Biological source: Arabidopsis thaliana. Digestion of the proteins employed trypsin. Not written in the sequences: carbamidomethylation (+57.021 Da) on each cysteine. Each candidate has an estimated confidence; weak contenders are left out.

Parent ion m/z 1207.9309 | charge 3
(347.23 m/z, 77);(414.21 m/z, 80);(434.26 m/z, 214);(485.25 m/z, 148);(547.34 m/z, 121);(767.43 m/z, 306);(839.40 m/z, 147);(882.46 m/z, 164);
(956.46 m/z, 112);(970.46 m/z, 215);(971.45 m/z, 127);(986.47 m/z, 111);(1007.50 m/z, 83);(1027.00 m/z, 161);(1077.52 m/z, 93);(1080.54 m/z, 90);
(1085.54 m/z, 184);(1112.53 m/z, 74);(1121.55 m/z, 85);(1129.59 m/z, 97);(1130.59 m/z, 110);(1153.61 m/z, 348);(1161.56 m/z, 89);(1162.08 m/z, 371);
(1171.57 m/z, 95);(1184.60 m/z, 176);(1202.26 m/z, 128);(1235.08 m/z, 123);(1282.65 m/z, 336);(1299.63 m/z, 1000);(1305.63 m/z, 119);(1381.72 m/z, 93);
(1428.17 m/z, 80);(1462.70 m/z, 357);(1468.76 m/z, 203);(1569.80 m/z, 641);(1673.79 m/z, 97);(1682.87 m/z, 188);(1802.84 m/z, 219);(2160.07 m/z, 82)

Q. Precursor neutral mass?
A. 3620.771 Da, from (m/z − 1.00728) × 3.

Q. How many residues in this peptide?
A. 32 residues long.

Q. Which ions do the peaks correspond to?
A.
347.23 y(3)+ +SLK
434.26 y(4)+ +S
547.34 y(5)+ +L
767.43 y(7)+ +GY
882.46 y(8)+ +D
1153.61 y(11)+ +GTI
1282.65 y(12)+ +E
1381.72 y(13)+ +V
1468.76 y(14)+ +S
1569.80 y(15)+ +T
1682.87 y(16)+ +I
2160.07 y(20)+
1080.54 y(20)++
1162.08 y(21)++ +Y
414.21 b(3)+ +RQE
485.25 b(4)+ +A
839.40 b(7)+ +PQE
986.47 b(8)+ +F
1085.54 b(9)+ +V
1184.60 b(10)+ +V
1299.63 b(11)+ +D
1462.70 b(12)+ +Y
1673.79 b(14)+ +PN
1802.84 b(15)+ +E
970.46 b(16)++ +H
1027.00 b(17)++ +I
1077.52 b(18)++ +T
1235.08 b(21)++ +SVE
1428.17 b(25)++
1112.53 b(19)-NH3++
1161.56 b(20)-H2O++
1202.26 precursor-NH3+++

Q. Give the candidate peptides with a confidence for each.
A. RQEAPQEFVVDYPNEHITSVEGTIDGYLSSLK, 0.99

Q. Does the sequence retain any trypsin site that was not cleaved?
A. The enzyme failed to cut after R1, giving a count of 1.

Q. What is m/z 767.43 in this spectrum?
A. m/z 767.43 is y(7)+: the last 7 residues (GYLSSLK), charge 1+.

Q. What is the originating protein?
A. Myrosinase-binding protein 2 (MBP2, Q9M5W9), residues 211 to 242; it is shared, with other genes numbering 5.

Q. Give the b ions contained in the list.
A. b3, b4, b7, b8, b9, b10, b11, b12, b14, b15, b16, b17, b18, b21 and b25.